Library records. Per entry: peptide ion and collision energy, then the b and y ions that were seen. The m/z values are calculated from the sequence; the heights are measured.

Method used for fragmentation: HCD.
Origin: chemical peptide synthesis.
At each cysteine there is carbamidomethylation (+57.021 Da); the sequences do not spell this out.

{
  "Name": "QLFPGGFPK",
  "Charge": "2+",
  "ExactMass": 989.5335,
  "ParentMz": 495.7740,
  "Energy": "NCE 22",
  "msms": [[147.113,0.020,"y(1)"],[242.150,0.250,"b(2)"],[244.166,0.120,"y(2)"],[301.668,0.840,"y(6)²⁺"],[375.203,0.250,"y(7)²⁺"],[389.218,0.150,"b(3)"],[391.234,0.020,"y(3)"],[448.255,0.020,"y(4)"],[505.277,0.130,"y(5)"],[602.330,1.000,"y(6)"],[747.382,0.020,"b(7)"],[749.398,0.460,"y(7)"],[862.482,0.030,"y(8)"]]
}

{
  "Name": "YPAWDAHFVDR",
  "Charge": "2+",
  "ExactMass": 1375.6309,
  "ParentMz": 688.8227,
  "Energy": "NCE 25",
  "msms": [[175.119,0.160,"y(1)"],[261.123,0.140,"b(2)"],[332.160,0.100,"b(3)"],[389.214,0.020,"y(3)"],[518.240,0.030,"b(4)"],[523.246,0.070,"y(8)²⁺"],[536.283,0.090,"y(4)"],[558.765,0.250,"y(9)²⁺"],[607.291,1.000,"y(10)²⁺"],[633.267,0.060,"b(5)"],[673.342,0.090,"y(5)"],[744.379,0.140,"y(6)"],[841.363,0.030,"b(7)"],[859.406,0.240,"y(7)"],[1045.485,0.210,"y(8)"],[1087.500,0.030,"b(9)"],[1116.522,0.320,"y(9)"],[1202.526,0.130,"b(10)"]]
}

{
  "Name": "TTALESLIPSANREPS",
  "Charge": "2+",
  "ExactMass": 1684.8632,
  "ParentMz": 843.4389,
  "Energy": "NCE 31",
  "msms": [[203.103,0.110,"y(2)"],[274.140,0.060,"b(3)"],[387.224,0.050,"b(4)"],[516.266,0.030,"b(5)"],[602.289,0.030,"y(5)"],[603.298,0.030,"b(6)"],[673.326,0.020,"y(6)"],[716.383,0.050,"b(7)"],[760.358,0.030,"y(7)"],[829.467,0.020,"b(8)"],[857.411,1.000,"y(8)"],[970.495,0.190,"y(9)"],[1083.579,0.060,"y(10)"],[1084.589,0.020,"b(11)"],[1170.611,0.110,"y(11)"],[1299.654,0.070,"y(12)"],[1412.738,0.010,"y(13)"],[1483.775,0.030,"y(14)"]]
}

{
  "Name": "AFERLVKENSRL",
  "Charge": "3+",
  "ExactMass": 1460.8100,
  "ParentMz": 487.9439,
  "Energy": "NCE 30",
  "msms": [[132.102,0.340,"y(1)"],[219.113,0.160,"b(2)"],[252.632,0.040,"b(4)²⁺"],[309.174,0.050,"b(5)²⁺"],[373.711,0.240,"y(6)²⁺"],[375.235,0.130,"y(3)"],[422.756,0.060,"b(7)²⁺"],[479.788,0.030,"y(8)²⁺"],[487.277,0.380,"b(8)²⁺"],[489.278,0.650,"y(4)"],[504.257,0.150,"b(4)"],[557.838,0.150,"y(9)²⁺"],[617.341,0.340,"b(5)"],[618.321,0.970,"y(5)"],[622.359,1.000,"y(10)²⁺"],[695.894,0.700,"y(11)²⁺"],[716.409,0.580,"b(6)"],[746.416,0.400,"y(6)"],[844.504,0.120,"b(7)"],[845.484,0.070,"y(7)"]]
}

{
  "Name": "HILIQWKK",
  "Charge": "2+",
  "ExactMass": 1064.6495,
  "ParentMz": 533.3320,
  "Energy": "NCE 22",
  "msms": [[147.113,0.160,"y(1)"],[251.150,0.720,"b(2)"],[275.208,0.040,"y(2)"],[364.234,0.090,"b(3)"],[460.279,0.060,"b(7)²⁺"],[461.287,0.020,"y(3)"],[464.803,0.050,"y(7)²⁺"],[477.318,0.070,"b(4)"],[589.346,0.040,"y(4)"],[605.377,0.110,"b(5)"],[702.430,0.120,"y(5)"],[791.456,0.160,"b(6)"],[815.514,1.000,"y(6)"],[919.551,0.180,"b(7)"],[928.598,0.210,"y(7)"]]
}

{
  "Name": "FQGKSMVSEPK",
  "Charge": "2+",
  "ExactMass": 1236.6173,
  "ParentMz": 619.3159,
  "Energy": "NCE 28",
  "msms": [[147.113,0.214,"y(1)"],[244.166,0.786,"y(2)"],[276.134,0.500,"b(2)"],[460.240,0.143,"y(4)"],[481.752,0.143,"y(9)²⁺"],[545.782,0.214,"y(10)²⁺"],[690.349,0.071,"y(6)"],[777.381,0.428,"y(7)"],[778.392,0.214,"b(7)"],[905.476,0.071,"y(8)"],[962.498,1.000,"y(9)"],[994.466,0.286,"b(9)"]]
}

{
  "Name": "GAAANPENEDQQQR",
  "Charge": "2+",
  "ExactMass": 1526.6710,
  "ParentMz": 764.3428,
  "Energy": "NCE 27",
  "msms": [[129.066,0.020,"b(2)"],[175.119,0.040,"y(1)"],[200.103,0.170,"b(3)"],[271.140,0.120,"b(4)"],[303.178,0.040,"y(2)"],[385.183,0.150,"b(5)"],[431.236,0.040,"y(3)"],[559.295,0.060,"y(4)"],[572.255,0.470,"y(9)²⁺"],[611.278,0.020,"b(7)"],[629.276,0.170,"y(10)²⁺"],[664.795,0.020,"y(11)²⁺"],[674.322,0.080,"y(5)"],[700.313,0.030,"y(12)²⁺"],[803.364,0.070,"y(6)"],[917.407,0.110,"y(7)"],[969.391,0.010,"b(10)"],[1046.450,0.050,"y(8)"],[1143.503,1.000,"y(9)"],[1257.545,0.160,"y(10)"],[1328.583,0.020,"y(11)"]]
}

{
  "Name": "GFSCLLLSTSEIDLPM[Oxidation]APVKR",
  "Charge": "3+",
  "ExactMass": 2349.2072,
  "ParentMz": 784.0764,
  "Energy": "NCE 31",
  "msms": [[175.119,0.250,"y(1)"],[205.097,0.370,"b(2)"],[292.129,0.150,"b(3)"],[303.214,0.050,"y(2)"],[359.207,0.020,"y(6)²⁺"],[407.734,0.300,"y(7)²⁺"],[452.160,0.050,"b(4)"],[464.276,0.140,"y(8)²⁺"],[499.335,0.200,"y(4)"],[521.789,0.050,"y(9)²⁺"],[565.244,0.140,"b(5)"],[570.372,0.120,"y(5)"],[578.331,0.090,"y(10)²⁺"],[642.853,0.040,"y(11)²⁺"],[678.328,0.130,"b(6)"],[686.369,0.140,"y(12)²⁺"],[717.408,0.090,"y(6)"],[736.893,0.290,"y(13)²⁺"],[780.409,0.870,"y(14)²⁺"],[791.412,0.080,"b(7)"],[814.460,1.000,"y(7)"],[836.951,0.900,"y(15)²⁺"],[893.493,0.690,"y(16)²⁺"],[927.544,0.390,"y(8)"],[950.035,0.250,"y(17)²⁺"],[1030.050,0.150,"y(18)²⁺"],[1042.571,0.400,"y(9)"],[1073.566,0.180,"y(19)²⁺"],[1155.655,0.150,"y(10)"],[1284.698,0.070,"y(11)"],[1371.730,0.060,"y(12)"],[1472.778,0.030,"y(13)"],[1559.810,0.050,"y(14)"]]
}

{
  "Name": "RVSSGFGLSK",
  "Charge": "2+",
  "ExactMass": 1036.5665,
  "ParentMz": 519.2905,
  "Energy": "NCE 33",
  "msms": [[147.113,0.408,"y(1)"],[234.145,0.714,"y(2)"],[317.669,0.020,"b(6)²⁺"],[346.180,0.061,"b(7)²⁺"],[347.229,0.061,"y(3)"],[404.250,0.082,"y(4)"],[430.241,0.020,"b(4)"],[446.238,0.041,"b(9)²⁺"],[487.262,0.204,"b(5)"],[634.331,0.122,"b(6)"],[691.352,1.000,"b(7)"],[782.404,0.041,"y(8)"],[804.436,0.490,"b(8)"],[881.473,0.020,"y(9)"],[891.468,0.245,"b(9)"]]
}